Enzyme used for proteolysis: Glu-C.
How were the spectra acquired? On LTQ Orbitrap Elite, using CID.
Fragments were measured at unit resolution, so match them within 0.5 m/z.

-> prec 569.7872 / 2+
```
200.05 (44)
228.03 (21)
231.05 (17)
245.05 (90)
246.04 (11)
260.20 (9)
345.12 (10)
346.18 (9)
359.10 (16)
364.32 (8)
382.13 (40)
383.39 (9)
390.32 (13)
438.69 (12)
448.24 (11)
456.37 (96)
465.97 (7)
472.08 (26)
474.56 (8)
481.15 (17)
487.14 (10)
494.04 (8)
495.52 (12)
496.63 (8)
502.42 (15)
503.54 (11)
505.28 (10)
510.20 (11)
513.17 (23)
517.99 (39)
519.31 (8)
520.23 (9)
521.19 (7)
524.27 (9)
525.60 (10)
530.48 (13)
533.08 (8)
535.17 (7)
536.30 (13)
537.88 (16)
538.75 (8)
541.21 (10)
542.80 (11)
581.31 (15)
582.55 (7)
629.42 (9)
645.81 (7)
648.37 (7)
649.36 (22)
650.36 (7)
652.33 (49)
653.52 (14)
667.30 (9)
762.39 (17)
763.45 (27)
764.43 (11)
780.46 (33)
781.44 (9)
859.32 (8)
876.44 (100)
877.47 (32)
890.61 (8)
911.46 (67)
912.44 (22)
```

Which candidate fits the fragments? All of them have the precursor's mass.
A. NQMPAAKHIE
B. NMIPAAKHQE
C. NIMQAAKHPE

NIMQAAKHPE, option C. How many b and y ions match? 4 for A, 8 for B and 15 for C.

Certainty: confident
Ion assignments: 200.05 -> a(2) | 228.03 -> b(2) | 245.05 -> y(2) | 359.10 -> b(3) | 382.13 -> y(3) | 456.37 -> y(8)++ | 487.14 -> b(4) | 510.20 -> y(4) | 541.21 -> b(5)-NH3 | 581.31 -> y(5) | 629.42 -> b(6) | 652.33 -> y(6) | 653.52 -> y(6) isotope | 762.39 -> y(7)-H2O | 780.46 -> y(7) | 781.44 -> y(7) isotope | 876.44 -> b(8)-H2O | 877.47 -> b(8)-H2O isotope | 911.46 -> y(8) | 912.44 -> y(8) isotope